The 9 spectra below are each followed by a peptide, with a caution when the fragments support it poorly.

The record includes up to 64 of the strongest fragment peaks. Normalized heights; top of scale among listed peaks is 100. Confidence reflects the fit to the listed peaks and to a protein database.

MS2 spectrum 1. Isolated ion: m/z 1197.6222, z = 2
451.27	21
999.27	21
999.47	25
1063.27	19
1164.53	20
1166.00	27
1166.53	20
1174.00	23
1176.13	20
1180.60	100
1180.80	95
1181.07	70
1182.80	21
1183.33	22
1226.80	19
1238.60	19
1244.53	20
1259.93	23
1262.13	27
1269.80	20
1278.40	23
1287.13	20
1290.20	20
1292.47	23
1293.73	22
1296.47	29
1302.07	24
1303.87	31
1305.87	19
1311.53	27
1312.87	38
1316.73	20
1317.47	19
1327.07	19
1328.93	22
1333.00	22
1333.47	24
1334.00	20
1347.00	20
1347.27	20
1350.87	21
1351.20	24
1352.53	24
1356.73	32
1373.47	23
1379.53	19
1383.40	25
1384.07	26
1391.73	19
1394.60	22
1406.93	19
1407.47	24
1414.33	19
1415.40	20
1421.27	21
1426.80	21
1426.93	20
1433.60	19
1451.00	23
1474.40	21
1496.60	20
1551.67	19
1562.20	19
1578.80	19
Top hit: no confident match
Measured neutral mass: 2393.230 Da

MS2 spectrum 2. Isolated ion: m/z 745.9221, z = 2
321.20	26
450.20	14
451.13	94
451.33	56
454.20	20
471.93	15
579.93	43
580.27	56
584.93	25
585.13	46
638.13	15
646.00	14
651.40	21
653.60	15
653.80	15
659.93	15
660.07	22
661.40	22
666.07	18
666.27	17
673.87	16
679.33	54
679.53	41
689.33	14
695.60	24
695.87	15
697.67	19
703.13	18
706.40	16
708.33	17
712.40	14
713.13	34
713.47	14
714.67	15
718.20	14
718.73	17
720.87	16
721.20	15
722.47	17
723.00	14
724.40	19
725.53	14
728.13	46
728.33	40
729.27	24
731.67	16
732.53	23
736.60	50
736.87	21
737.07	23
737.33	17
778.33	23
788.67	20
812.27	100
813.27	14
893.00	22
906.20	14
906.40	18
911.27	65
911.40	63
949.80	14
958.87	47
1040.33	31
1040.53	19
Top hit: [Acetyl]-AAESALQVVEK[TMTpro] (85%)
Modified residues: acetylation on the N-terminus and a TMTpro tag on K11; Calculated mass: 1489.8313 Da; Precursor mass error: -1.1 ppm; Bond coverage: 8 of 10; Protein: Elongin-A (ELOA, Q14241); Protein positions: 2-12; Protein's organism: Homo sapiens; Measured neutral mass: 1489.830 Da; Residues whose order the peaks leave open: E3-A5
Marked peaks:
812.27  b8+
451.13  y1+
911.27  b9+
580.27  y2+
679.33  y3+
736.60  parent-H2O++
585.13  b6+
713.13  b7+
1040.33  b10+
778.33  y4+
906.40  y5+
653.80  y9++
471.93  b5+
689.33  y10++
813.27  b8+ M+1

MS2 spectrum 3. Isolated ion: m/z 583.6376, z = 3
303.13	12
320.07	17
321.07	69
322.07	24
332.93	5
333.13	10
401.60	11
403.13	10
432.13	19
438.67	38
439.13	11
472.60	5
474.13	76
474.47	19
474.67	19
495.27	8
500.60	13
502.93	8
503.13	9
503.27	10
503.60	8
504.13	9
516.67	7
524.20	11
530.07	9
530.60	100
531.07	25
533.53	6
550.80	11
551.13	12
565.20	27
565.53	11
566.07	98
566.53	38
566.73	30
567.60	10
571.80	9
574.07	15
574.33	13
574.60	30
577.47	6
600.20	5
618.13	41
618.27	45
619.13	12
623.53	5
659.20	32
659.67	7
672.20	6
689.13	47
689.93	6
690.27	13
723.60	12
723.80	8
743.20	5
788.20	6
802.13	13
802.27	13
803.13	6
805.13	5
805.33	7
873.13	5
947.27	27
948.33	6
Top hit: unassigned
Measured neutral mass: 1747.891 Da

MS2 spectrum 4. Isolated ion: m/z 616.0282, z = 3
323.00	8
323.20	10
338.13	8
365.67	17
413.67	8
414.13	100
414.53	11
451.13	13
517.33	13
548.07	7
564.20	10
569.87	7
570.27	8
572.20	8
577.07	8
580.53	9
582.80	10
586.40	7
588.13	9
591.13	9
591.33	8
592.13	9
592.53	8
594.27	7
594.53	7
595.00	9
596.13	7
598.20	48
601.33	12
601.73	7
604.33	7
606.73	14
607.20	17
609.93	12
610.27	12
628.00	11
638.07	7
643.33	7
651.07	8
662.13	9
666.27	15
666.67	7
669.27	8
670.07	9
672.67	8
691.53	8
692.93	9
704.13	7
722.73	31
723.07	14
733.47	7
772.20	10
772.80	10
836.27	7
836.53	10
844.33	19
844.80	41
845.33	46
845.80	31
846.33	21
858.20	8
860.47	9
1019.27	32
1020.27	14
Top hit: [TMTpro]-RPPGDIMFLLVQR (35%)
Measured neutral mass: 1845.063 Da
Marked peaks:
414.13  b5++
722.73  b10++
666.27  b9++
609.93  b8++
836.53  b12++
772.80  b11++

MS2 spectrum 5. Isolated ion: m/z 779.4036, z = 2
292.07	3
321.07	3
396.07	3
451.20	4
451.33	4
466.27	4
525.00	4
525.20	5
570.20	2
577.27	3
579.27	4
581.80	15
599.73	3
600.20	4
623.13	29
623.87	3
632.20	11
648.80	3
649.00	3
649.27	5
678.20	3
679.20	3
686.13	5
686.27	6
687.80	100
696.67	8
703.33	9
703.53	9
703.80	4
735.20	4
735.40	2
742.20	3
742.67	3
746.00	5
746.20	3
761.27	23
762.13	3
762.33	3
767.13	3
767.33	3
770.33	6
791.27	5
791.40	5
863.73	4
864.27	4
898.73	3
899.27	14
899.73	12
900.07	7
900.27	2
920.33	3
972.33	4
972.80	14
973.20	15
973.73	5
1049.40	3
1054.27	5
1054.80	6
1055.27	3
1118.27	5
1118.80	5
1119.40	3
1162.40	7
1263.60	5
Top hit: [TMTpro]-SGGATIEELTEF (85%)
Modified residues: a TMTpro tag on the N-terminus; Calculated mass: 1556.7895 Da; Precursor mass error: +2.0 ppm; Bond coverage: 7 of 11; Protein: Isoform E of Protein SON (SON, P18583-6); Protein positions: 2097-2108; Protein's organism: Homo sapiens; Measured neutral mass: 1556.793 Da; Residues whose order the peaks leave open: S1-A4, E11-F12
Marked peaks:
1162.40  b9+
791.27  b6+
1263.60  b10+
767.13  y6+
396.07  y3+
577.27  b4+
1049.40  b8+
678.20  b5+
920.33  b7+

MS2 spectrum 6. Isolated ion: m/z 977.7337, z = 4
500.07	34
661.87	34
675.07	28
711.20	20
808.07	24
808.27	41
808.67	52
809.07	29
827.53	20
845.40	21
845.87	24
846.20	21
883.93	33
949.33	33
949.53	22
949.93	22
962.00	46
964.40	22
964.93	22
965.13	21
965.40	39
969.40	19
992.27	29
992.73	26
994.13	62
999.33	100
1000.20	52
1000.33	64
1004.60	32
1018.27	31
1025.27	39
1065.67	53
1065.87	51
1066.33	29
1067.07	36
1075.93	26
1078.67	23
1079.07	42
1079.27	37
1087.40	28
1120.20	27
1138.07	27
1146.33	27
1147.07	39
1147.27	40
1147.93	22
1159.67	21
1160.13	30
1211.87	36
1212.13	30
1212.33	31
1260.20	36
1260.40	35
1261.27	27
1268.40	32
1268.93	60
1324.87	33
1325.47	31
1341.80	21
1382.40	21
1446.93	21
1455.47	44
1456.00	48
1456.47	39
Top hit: [TMTpro]-ADNNFNK[TMTpro]EQQNAFYEILNM[Oxidation]PNLNEEQR (90%)
Modified residues: a TMTpro tag on the N-terminus, a TMTpro tag on K7 and oxidation on M19; Calculated mass: 3906.9092 Da; Precursor mass error: -0.9 ppm; Bond coverage: 10 of 26; Protein: Immunoglobulin G-binding protein A (spa, P38507); Protein positions: 154-180; Protein's organism: Staphylococcus aureus; Measured neutral mass: 3906.906 Da; Residues whose order the peaks leave open: A1-Q9, Q10-A12, P20-L22, N23-R27
Marked peaks:
999.33  y8+
1065.67  b13++
808.67  y13++
1000.20  y8+ M+1
1455.47  b19++
1147.27  b14++
1211.87  b15++
1260.20  y10+
1324.87  b17++
1268.40  b16++
992.27  b12++
675.07  y5+
1146.33  y9+
1138.07  b14-H2O++
1120.20  y18++

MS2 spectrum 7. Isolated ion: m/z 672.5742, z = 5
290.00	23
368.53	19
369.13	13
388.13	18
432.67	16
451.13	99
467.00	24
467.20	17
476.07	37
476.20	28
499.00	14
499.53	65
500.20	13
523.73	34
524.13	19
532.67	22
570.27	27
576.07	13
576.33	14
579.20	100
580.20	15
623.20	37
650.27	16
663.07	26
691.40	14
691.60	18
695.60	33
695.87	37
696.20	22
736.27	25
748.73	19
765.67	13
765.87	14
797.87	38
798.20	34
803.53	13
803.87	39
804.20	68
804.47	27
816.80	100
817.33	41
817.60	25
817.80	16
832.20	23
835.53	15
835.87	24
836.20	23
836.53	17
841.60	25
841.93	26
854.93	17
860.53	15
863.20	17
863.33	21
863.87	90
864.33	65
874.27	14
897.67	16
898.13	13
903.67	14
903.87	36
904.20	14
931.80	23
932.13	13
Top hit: [TMTpro]-NGFIQSLK[TMTpro]DDPSQSANVLGEAQK[TMTpro] (99%)
Modified residues: a TMTpro tag on the N-terminus, a TMTpro tag on K8 and a TMTpro tag on K23; Calculated mass: 3357.8350 Da; Precursor mass error: -0.1 ppm; Bond coverage: 10 of 22; Protein: Immunoglobulin G-binding protein A (spa, P38507); Protein positions: 62-84; Protein's organism: Staphylococcus aureus; Measured neutral mass: 3357.835 Da; Residues whose order the peaks leave open: N1-G2, S6-K8, P11-E20
Marked peaks:
579.20  y2+
816.80  y13++
451.13  y1+
863.87  b10++
864.33  b5+
476.07  b2+
623.20  b3+
736.27  b4+
931.80  y15++
650.27  y3+
580.20  y2+ M+1
874.27  y14++

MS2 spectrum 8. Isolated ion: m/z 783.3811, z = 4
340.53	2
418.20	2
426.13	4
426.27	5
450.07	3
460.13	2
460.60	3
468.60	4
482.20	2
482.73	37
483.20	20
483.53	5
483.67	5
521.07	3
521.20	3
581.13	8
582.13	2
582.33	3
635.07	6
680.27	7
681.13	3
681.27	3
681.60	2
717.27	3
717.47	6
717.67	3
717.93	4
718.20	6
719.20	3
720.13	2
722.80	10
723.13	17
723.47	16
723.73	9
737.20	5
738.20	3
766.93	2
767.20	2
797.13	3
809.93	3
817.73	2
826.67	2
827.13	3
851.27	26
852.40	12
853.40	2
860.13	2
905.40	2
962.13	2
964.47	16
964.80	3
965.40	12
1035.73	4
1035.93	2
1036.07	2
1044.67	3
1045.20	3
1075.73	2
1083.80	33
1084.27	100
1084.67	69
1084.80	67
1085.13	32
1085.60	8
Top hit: [TMTpro]-LYVGNIPFGITEEAMM[Oxidation]DFFNAQM[Oxidation]R (50%); else [TMTpro]-LYVGNIPFGITEEAM[Oxidation]MDFFNAQM[Oxidation]R (40%)
These differ only in where the modification sits.
Protein: Splicing factor U2AF 65 kDa subunit (U2AF2, P26368); Protein positions: 151-174; Protein's organism: Homo sapiens; Measured neutral mass: 3129.495 Da
Marked peaks (top candidate):
1084.27  y18++
482.73  b6++
851.27  b5+
964.47  b6+
852.40  b5+ M+1
581.13  b2+
680.27  b3+
635.07  y5+
737.20  b4+
450.07  y3+
738.20  b4+ M+1
681.13  b3+ M+1
521.07  y4+
418.20  b1+
582.13  b2+ M+1

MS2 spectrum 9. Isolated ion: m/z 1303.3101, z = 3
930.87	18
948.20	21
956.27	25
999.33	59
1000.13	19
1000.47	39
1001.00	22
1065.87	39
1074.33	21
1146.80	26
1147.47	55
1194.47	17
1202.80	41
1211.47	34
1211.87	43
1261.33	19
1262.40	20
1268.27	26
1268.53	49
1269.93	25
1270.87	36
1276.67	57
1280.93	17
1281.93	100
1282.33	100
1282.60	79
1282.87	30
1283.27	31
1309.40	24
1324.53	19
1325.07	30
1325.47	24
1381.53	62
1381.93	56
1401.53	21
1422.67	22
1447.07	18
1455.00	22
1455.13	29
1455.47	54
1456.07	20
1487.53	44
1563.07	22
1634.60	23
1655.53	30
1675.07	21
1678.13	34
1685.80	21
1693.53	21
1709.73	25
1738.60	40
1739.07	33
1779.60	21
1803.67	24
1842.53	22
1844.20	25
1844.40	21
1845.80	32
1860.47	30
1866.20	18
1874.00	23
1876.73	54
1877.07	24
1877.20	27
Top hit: [TMTpro]-ADNNFNK[TMTpro]EQQNAFYEILNM[Oxidation]PNLNEEQR (90%)
Modified residues: a TMTpro tag on the N-terminus, a TMTpro tag on K7 and oxidation on M19; Calculated mass: 3906.9092 Da; Precursor mass error: -0.2 ppm; Bond coverage: 10 of 26; Protein: Immunoglobulin G-binding protein A (spa, P38507); Protein positions: 154-180; Protein's organism: Staphylococcus aureus; Measured neutral mass: 3906.908 Da; Residues whose order the peaks leave open: A1-D2, N3-F13, P20-E24, Q26-R27
Marked peaks:
1381.53  b18++
999.33  y8+ or y16++
1147.47  b14++
1455.47  b19++
1268.53  b16++
1211.87  b15++
1065.87  b13++
1739.07  b24++
1325.07  b17++
1709.73  y25++
1803.67  b25++

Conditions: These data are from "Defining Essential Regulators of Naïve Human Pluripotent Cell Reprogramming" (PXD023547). The sample analysed here came from Homo sapiens. Sample details: material: pluripotent stem cell chromatin; extract: anti-PCGF3+5 chromatin immunoprecipitation (RIME). Enzyme: trypsin. Instrument and fragmentation method: Orbitrap Fusion Lumos, CID. The fragment scans are low resolution (about ±0.5 m/z).